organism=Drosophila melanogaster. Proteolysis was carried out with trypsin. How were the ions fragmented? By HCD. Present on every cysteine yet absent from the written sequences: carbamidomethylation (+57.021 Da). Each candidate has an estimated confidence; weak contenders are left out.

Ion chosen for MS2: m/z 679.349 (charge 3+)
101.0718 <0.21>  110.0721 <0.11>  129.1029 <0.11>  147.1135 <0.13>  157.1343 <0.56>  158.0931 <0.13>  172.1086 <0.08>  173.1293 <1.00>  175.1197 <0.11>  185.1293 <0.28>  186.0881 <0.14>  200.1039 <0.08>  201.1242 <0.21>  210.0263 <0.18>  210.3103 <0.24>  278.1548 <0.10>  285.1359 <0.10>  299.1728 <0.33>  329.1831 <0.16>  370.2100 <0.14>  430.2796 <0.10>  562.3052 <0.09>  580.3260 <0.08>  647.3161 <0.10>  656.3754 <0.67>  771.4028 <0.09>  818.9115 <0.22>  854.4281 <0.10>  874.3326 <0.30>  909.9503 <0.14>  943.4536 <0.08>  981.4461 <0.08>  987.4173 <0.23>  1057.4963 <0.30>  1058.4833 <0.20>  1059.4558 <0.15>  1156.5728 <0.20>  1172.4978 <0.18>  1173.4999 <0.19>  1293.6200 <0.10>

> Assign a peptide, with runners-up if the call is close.
SIQAPVFHVNGDDPEALAR [secure]

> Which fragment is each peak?
101.0718 (Imm-Q), 110.0721 (Imm-H), 157.1343 (internal AL-28), 158.0931 (y1-17), 172.1086 (internal QA-28), 173.1293 (a2), 175.1197 (y1), 185.1293 (internal AL), 200.1039 (internal QA), 201.1242 (b2), 285.1359 (internal FH), 329.1831 (b3), 430.2796 (y4), 580.3260 (internal PVFHV), 647.3161 (y12(2+)), 656.3754 (y6), 771.4028 (y7), 818.9115 (y15(2+)), 854.4281 (y16(2+)), 909.9503 (y17-17(2+)), 943.4536 (y9), 1057.4963 (y10), 1156.5728 (y11), 1293.6200 (y12)

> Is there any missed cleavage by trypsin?
No.

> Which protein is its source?
Probable 2-oxoadipate dehydrogenase complex component E1 homolog (Oadh, Q9VA02), residues 389 to 407.

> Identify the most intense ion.
m/z 173.1293 is due to a2, that is, the first 2 residues (SI), charge 1+, minus CO.